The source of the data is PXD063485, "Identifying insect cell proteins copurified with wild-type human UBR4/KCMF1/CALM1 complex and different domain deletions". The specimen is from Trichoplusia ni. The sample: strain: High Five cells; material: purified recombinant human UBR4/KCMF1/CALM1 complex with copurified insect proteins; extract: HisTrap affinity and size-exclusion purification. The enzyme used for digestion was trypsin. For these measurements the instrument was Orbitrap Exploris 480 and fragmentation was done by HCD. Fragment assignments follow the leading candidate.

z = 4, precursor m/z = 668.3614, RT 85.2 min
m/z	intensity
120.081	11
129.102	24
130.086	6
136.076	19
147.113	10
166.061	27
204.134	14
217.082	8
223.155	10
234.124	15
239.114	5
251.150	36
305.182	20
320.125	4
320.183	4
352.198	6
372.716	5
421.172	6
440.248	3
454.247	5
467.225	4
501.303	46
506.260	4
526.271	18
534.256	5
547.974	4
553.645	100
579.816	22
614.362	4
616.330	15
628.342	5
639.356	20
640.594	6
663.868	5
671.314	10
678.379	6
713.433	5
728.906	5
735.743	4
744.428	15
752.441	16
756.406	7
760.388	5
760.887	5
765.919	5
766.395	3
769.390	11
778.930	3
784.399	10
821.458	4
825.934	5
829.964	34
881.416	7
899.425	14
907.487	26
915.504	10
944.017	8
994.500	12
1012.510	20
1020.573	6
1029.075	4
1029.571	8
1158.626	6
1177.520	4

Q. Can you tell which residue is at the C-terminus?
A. Lysine [K].

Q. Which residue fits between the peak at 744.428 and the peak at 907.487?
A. The match is tyrosine (Y): gap 163.059, residue mass 163.063.

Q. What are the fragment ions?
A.
147.113 → y1
204.134 → y2
305.182 → y3
501.303 → y5
616.330 → y6
744.428 → y7
372.716 → y7(2+)
907.487 → y8
454.247 → y8(2+)
1020.573 → y9
440.248 → y12(3+)
829.964 → y15(2+)
553.645 → y15(3+)
944.017 → y17(2+)
1029.075 → y19(2+)
251.150 → b2
352.198 → b3
467.225 → b4
671.314 → b6
784.399 → b7
1012.510 → b9
769.390 → b14(2+)
825.934 → b15(2+)
756.406 → b20(3+)
129.102 → y1-H2O
130.086 → y1-NH3
821.458 → y15-NH3(2+)
766.395 → b7-H2O
994.500 → b9-H2O
760.388 → b14-H2O(2+)
223.155 → a2
217.082 → int TD
239.114 → int HT
320.125 → int DFG
421.172 → int TDFG
526.271 → int PRSGQ
639.356 → int PRSGQI
120.081 → immonium F
136.076 → immonium Y
760.887 → b14-H2O(2+) M+1
1029.571 → y19(2+) M+1

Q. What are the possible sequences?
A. IHTDFGIIDPRSGQILYKDPVTGK
Conf.: confident

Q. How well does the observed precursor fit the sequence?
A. The calculated m/z is 668.3617, so the error is -0.5 ppm.

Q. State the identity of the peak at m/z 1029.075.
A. m/z 1029.075, ion y19(2+), the last 19 residues (GIIDPRSGQILYKDPVTGK), charge 2+.

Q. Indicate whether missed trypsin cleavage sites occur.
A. Uncut after R11 and K18; total 2.